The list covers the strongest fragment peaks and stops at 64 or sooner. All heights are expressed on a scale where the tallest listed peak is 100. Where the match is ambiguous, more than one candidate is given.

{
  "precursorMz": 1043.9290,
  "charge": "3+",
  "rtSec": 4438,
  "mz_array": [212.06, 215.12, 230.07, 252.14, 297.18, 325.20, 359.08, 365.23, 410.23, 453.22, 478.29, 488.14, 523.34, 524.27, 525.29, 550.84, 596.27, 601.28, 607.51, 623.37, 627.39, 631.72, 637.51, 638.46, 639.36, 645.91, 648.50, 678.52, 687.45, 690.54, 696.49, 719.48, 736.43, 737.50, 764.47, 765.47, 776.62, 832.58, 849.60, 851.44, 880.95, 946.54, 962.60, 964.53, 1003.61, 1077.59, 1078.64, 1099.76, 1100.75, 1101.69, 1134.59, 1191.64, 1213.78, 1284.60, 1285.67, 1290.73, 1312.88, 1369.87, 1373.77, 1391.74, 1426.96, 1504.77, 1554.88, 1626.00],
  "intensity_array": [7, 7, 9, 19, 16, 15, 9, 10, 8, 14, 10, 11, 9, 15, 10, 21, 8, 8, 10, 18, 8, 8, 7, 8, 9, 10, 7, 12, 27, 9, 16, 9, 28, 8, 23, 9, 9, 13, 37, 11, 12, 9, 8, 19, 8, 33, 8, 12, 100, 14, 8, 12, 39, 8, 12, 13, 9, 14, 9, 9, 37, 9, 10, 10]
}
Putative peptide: NDEELNK(+8.01)LLGGVTIAQGGVLPNIQAVLLPK(+8.01) [99%]
Chemical formula: C127[13C]12H237N33[15N]4O43
Mass error: -4.1 ppm
Cleavages seen: 24 of 29
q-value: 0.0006
Annotated peaks: 212.06 b2-H2O | 230.07 b2 | 252.14 y2 | 359.08 b3 | 365.23 y3 | 478.29 y4 | 488.14 b4 | 550.84 y10(2+) | 596.27 b11(2+) | 601.28 b5 | 607.51 y11(2+) | 645.91 b12(2+) | 648.50 y6 | 696.49 b13(2+) | 776.62 y7 | 851.44 b7 | 880.95 b17(2+) | 946.54 b8-H2O | 964.53 b8 | 1003.61 y9 | 1077.59 b9 | 1078.64 b9+i | 1100.75 y10 | 1101.69 y10+i | 1134.59 b10 | 1191.64 b11 | 1213.78 y11 | 1290.73 b12 | 1312.88 y12 | 1369.87 y13 | 1373.77 b13-H2O | 1391.74 b13 | 1426.96 y14 | 1504.77 b14 | 1554.88 y15 | 1626.00 y16

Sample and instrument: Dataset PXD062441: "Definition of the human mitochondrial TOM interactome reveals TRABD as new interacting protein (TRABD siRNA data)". This one is from Homo sapiens. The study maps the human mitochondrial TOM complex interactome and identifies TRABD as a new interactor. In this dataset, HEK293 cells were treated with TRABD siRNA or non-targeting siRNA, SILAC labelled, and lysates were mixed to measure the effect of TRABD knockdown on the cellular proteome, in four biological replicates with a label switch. SILAC-labelled HEK293 Flp-In T-REx cells, siRNA knockdown for 72 h, equal lysate amounts mixed, urea lysis, reduction/alkylation, tryptic in-solution digestion; Vanquish Neo UHPLC coupled to Orbitrap Ascend Tribrid. Experimental condition: strain: HEK293 Flp-In T-REx; material: whole cell lysate; medium: SILAC DMEM high glucose with 10% dialyzed FBS; time: 72 h after siRNA transfection; silac mix: TRABD siRNA versus non-targeting siRNA. Proteins were cut into peptides with trypsin. The fragmentation method was HCD, and the measurements were made on Orbitrap Ascend. Fragment m/z values are accurate only to about 0.5.